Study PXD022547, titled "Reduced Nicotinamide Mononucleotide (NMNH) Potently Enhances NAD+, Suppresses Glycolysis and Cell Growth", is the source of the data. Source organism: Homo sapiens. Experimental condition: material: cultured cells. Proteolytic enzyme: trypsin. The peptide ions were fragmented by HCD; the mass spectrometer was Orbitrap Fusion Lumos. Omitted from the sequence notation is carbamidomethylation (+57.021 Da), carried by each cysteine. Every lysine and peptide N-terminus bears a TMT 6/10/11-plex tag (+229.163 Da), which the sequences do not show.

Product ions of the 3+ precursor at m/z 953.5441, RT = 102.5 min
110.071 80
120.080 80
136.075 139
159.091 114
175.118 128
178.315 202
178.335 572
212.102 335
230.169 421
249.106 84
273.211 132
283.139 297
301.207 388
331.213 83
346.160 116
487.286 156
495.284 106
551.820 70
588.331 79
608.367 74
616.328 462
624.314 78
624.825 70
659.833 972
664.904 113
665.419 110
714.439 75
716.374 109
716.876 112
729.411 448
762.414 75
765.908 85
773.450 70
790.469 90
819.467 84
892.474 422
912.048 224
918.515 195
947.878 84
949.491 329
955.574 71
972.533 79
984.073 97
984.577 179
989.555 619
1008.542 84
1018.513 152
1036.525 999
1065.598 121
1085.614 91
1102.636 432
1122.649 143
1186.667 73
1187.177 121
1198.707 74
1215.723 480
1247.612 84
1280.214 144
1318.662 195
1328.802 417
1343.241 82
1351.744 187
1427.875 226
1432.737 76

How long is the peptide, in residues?
21 residues long.

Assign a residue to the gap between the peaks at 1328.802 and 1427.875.
The observed gap, 99.073, agrees with the residue mass of valine (V), 99.068.

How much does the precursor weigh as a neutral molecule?
By the relation M = (m/z − 1.00728) × 3, M is 2857.610 Da.

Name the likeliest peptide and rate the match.
- AWELYGSPNALVLLIAQEKER [99%]

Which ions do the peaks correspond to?
b7 1036.525 | y6 989.555 | y8 1215.723 | b3 616.328 | b4 729.411 | y7 1102.636 | b5 892.474 | intact tag 230.169 | y9 1328.802 | b1 301.207 | PN internal 212.102 | b6 949.491 | PNA internal 283.139 | y10 1427.875 | y14^2 912.048 | b10 1318.662 | y5 918.515 | y16^2 isotope 984.577 | b2 487.286 | b7-H2O 1018.513 | immonium Y 136.075 | a1 273.211 | y1 175.118 | y19^2 isotope 1187.177 | y17^2 1065.598 | immonium W 159.091 | y9^2 664.904 | y6^2 495.284 | y16^2 984.073 | y7-NH3 1085.614 | y4 790.469 | b9 1247.612 | precursor-NH3^3 947.878 | y3^2 331.213 | a3 588.331 | y6-NH3 972.533 | y10^2 714.439 | y8^2 608.367 | y8-NH3 1198.707 | y19^2 1186.667 | y15^2 955.574 | y7^2 551.820

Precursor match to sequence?
Against the calculated m/z of 953.5442, the error is -0.1 ppm.